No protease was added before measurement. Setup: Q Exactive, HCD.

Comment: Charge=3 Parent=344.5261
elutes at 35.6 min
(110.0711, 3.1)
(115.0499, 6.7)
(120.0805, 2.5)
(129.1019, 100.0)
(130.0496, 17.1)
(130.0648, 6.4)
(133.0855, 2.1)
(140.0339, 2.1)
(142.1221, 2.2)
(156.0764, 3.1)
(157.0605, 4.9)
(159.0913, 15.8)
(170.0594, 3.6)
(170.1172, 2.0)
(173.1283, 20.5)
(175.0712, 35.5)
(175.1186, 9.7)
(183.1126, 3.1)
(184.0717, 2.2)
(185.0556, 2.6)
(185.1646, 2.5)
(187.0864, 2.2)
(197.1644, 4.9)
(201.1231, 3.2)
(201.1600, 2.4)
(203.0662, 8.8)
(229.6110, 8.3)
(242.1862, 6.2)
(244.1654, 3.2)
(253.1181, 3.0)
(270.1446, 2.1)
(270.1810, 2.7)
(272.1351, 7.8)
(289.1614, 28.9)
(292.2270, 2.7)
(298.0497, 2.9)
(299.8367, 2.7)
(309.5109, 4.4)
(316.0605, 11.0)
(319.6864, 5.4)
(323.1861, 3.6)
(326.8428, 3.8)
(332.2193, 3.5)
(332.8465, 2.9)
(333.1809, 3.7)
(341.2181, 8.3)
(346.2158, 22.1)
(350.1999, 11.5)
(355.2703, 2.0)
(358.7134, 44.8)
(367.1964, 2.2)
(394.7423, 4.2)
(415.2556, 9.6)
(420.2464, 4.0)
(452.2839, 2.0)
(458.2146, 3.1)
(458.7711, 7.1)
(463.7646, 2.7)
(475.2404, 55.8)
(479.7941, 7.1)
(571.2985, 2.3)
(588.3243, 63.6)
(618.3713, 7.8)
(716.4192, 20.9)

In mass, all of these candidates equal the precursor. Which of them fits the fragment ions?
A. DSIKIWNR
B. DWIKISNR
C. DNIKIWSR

The answer is A. Counting the matched b and y ions gives 9 for A, 3 for B and 2 for C.

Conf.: high
Ion assignments:
* 175.1186 = y1
* 289.1614 = y2
* 475.2404 = y3
* 588.3243 = y4
* 716.4192 = y5
* 358.7134 = y5 2+
* 415.2556 = y6 2+
* 458.7711 = y7 2+
* 203.0662 = b2
* 272.1351 = y2-NH3
* 458.2146 = y3-NH3
* 229.6110 = y3-NH3 2+
* 571.2985 = y4-NH3
* 350.1999 = y5-NH3 2+
* 185.0556 = b2-H2O
* 175.0712 = a2
* 173.1283 = internal SI-CO
* 183.1126 = internal SI-H2O
* 201.1231 = internal SI
* 242.1862 = internal IK
* 355.2703 = internal IKI
* 159.0913 = immonium W